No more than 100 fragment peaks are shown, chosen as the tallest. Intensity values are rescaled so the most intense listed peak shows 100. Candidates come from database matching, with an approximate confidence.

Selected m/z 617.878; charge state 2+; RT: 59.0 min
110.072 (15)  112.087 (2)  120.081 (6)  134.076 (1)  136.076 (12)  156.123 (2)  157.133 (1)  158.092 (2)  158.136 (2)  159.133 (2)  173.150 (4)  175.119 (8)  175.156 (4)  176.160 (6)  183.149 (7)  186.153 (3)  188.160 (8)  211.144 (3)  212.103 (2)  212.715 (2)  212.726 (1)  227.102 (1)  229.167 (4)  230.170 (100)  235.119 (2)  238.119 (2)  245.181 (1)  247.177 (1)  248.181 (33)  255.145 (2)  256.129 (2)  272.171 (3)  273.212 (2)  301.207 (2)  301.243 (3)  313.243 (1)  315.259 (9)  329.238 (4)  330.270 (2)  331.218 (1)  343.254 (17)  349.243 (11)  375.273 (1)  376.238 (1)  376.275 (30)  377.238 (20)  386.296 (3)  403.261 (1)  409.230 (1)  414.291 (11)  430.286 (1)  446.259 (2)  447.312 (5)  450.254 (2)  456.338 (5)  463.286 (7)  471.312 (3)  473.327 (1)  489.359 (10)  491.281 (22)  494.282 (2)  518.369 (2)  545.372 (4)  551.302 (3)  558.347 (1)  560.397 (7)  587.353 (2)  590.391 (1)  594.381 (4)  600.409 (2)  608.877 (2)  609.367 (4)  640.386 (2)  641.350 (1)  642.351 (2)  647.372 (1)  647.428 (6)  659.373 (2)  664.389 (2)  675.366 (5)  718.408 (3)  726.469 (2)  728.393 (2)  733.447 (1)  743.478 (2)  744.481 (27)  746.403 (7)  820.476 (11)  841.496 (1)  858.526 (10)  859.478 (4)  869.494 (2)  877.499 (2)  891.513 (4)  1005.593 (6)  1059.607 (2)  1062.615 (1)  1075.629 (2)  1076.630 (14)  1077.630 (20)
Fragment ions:
immonium F	120.081
tag ion	230.170
PSA-H2O internal	238.119
PSA internal	256.129
a1+	349.243
y1+	376.275
b1+	377.238
a2+	463.286
y2+	489.359
b2+	491.281
y3+	560.397
precursor-H2O++	608.877
precursor-NH3++	609.367
a4+	647.372
y4+	647.428
b4+	675.366
a5+	718.408
y5-H2O+	726.469
b5-H2O+	728.393
y5+	744.481
b5+	746.403
y6-NH3+	841.496
y6+	858.526
Matches: {"(tmt)-FNPSALK(tmt)": 0.99}
Share of listed intensity explained: 47%
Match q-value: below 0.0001

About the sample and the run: Organism(s): Equus caballus. Experimental condition: strain: Warmblood; material: gluteus medius muscle; mixed groups: myofibrillar myopathy and control horses in one TMT10 set; extract: RIPA buffer protein extract, tryptic peptides. Digestion enzyme: trypsin. Instrument used: Q Exactive HF.